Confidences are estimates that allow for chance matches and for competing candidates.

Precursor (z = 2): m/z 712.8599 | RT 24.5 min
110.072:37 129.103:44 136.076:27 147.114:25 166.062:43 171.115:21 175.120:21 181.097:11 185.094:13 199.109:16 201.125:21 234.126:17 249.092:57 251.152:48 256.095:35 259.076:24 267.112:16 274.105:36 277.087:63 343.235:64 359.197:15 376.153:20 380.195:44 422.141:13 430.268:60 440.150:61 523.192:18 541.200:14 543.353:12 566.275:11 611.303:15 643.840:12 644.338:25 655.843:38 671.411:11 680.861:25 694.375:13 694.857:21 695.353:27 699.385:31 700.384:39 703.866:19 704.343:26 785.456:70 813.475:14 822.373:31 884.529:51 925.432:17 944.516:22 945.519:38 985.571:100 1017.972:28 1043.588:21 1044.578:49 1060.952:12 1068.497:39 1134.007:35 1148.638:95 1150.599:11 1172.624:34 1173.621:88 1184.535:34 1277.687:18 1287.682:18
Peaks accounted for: 129.103 = y1-H2O, 136.076 = Y immonium, 147.114 = y1, 185.094 = internal-SP, 201.125 = internal-TV, 249.092 = a2, 259.076 = b2-H2O, 277.087 = b2, 343.235 = y3, 376.153 = b3-CH4SO, 422.141 = b3-H2O, 430.268 = y4, 440.150 = b3, 523.192 = b4-H2O, 541.200 = b4, 543.353 = y5, 671.411 = y6, 680.861 = p-CH4SO^2+, 704.343 = p-NH3^2+, 785.456 = y7, 884.529 = y8, 985.571 = y9, 1148.638 = y10, 1277.687 = y11
First choice: M(+15.99)EYTVNQLSPVK, 99%
Mods: oxidation on M1
Molecular formula: C62H101N15O21S
Calculated mass: 1423.7017 Da
Precursor mass error: +2.5 ppm
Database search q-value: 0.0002
Source protein: Trigger factor (tig, A0A4P6HLQ3)

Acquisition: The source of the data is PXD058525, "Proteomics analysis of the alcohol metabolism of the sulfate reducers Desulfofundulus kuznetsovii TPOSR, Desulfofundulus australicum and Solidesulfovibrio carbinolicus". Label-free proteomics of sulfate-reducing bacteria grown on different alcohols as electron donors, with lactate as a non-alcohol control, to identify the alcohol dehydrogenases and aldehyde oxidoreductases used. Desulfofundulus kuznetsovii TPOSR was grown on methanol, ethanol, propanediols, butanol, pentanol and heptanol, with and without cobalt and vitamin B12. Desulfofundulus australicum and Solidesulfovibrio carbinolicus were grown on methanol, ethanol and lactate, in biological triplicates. The sample: material: cells; genotype: wild type; treatment: electron donor: methanol; dose: 20 mM; medium: sulfate basal medium with cobalt and vitamin B12; time: mid-exponential phase. The sample was digested using trypsin. Recorded with HCD fragmentation (instrument: Orbitrap Exploris 480).